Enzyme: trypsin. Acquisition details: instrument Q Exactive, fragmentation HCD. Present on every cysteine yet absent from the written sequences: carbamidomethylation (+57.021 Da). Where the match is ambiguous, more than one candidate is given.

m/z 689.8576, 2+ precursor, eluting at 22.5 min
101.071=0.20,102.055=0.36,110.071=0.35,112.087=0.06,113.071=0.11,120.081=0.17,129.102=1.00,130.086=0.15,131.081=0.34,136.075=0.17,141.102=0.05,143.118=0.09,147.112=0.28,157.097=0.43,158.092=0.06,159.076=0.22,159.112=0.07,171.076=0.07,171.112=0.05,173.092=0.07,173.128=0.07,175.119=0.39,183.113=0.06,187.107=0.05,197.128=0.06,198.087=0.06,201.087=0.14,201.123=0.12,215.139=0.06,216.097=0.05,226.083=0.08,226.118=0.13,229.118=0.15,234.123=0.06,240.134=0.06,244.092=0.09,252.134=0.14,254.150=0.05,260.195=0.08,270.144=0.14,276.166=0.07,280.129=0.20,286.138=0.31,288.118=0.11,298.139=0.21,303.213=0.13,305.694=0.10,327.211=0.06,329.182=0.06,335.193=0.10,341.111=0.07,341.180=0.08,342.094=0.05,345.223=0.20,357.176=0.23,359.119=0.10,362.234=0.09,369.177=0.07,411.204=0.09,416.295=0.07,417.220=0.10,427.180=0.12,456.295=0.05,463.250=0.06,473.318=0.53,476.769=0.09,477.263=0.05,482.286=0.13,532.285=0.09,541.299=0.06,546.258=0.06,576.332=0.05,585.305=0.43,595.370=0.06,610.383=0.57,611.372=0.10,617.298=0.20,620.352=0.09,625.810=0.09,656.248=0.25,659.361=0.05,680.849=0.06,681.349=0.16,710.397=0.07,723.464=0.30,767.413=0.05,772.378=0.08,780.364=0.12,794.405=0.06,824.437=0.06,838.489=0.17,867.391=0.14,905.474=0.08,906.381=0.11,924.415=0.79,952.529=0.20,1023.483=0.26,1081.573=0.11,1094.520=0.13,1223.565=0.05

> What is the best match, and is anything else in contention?
  [Gln->pyro-Glu]-QSVENDIHGLRK [99%]

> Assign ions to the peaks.
101.071 imm(Q); 102.055 imm(E); 110.071 imm(H); 112.087 imm(R-NH3); 129.102 y1-H2O+; 130.086 y1-NH3+; 147.112 y1+; 171.076 a2+; 270.144 a3+; 280.129 b3-H2O+; 298.139 b3+; 303.213 y2+; 327.211 internal GLR; 341.111 internal END-H2O; 359.119 internal END; 362.234 y6++; 416.295 y3+; 427.180 b4+; 456.295 y4-NH3+; 473.318 y4+; 476.769 y8++; 532.285 y9-H2O++; 610.383 y5+; 656.248 b6+; 680.849 p-H2O++; 681.349 p-NH3++; 723.464 y6+; 838.489 y7+; 952.529 y8+; 1081.573 y9+
Likely also present: SAELNKEVSTNTAM[Oxidation]IQTSK/3 at m/z 690.01, with 159.076 b2+; 288.118 b3+; 335.193 y3+; 463.250 y4+; 576.332 y5+; 772.378 b7+; 794.405 y7+